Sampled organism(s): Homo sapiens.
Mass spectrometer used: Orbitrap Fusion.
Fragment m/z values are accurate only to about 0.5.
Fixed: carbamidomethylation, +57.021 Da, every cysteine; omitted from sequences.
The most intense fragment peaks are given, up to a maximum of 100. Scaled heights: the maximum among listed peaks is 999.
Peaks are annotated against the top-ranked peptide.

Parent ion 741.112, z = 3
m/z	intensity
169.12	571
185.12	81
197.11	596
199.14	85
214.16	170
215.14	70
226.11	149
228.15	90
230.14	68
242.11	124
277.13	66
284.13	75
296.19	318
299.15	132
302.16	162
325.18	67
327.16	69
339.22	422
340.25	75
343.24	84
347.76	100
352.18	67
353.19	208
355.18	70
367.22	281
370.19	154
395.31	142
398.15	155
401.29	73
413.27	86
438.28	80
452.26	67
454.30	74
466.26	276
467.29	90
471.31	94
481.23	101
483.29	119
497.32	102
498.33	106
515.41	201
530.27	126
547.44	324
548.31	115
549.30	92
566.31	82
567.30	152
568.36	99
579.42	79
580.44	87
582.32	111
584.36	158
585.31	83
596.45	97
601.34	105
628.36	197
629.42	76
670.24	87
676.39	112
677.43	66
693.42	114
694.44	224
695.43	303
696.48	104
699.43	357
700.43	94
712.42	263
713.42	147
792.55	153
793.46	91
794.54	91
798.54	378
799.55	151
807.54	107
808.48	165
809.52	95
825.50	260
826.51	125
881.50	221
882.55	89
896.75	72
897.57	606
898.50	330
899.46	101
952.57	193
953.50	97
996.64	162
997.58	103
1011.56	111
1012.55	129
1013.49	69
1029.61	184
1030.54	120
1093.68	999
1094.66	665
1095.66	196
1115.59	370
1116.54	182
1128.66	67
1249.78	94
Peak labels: 302.16 [y2 +FK(+8)] | 401.29 [y3 +V] | 515.41 [y4 +N] | 628.36 [y5 +L] | 699.43 [y6 +A] | 798.54 [y7 +V] | 897.57 [y8 +V] | 996.64 [y9 +V] | 1093.68 [y10 +P] | 547.44 [y10(2+)] | 1249.78 [y12 +GV] | 242.11 [b2 +QI] | 370.19 [b3 +Q] | 483.29 [b4 +I] | 584.36 [b5 +T] | 712.42 [b6 +Q] | 825.50 [b7 +L] | 1029.61 [b9 +FG] | 1128.66 [b10 +V] | 284.13 [y2-H2O] | 497.32 [y4-H2O] | 498.33 [y4-NH3] | 352.18 [b3-H2O] | 353.19 [b3-NH3] | 466.26 [b4-NH3] | 566.31 [b5-H2O] | 567.30 [b5-NH3] | 694.44 [b6-H2O] | 695.43 [b6-NH3] | 808.48 [b7-NH3] | 1011.56 [b9-H2O] | 1012.55 [b9-NH3] | 214.16 [a2] | 467.29 [b4-NH3 13C] | 629.42 [y5 13C] | 696.48 [b6-NH3 13C] | 700.43 [y6 13C] | 713.42 [b6 13C] | 799.55 [y7 13C] | 809.52 [b7-NH3 13C] | 826.51 [b7 13C] | 898.50 [y8 13C] | 997.58 [y9 13C] | 1013.49 [b9-NH3 13C] | 1030.54 [b9 13C] | 1094.66 [y10 13C]
Peptide matches: {"QIQITQLFGVPVVVALNVFK(+8)": "confident"}
Elemental formula: C100[13C]6H173N23[15N]2O26 | Source protein: Monofunctional C1-tetrahydrofolate synthase, mitochondrial (MTHFD1L, Q6UB35) | Protein positions: 784-803 | Organism: Homo sapiens | Neutral mass: 2220.314 Da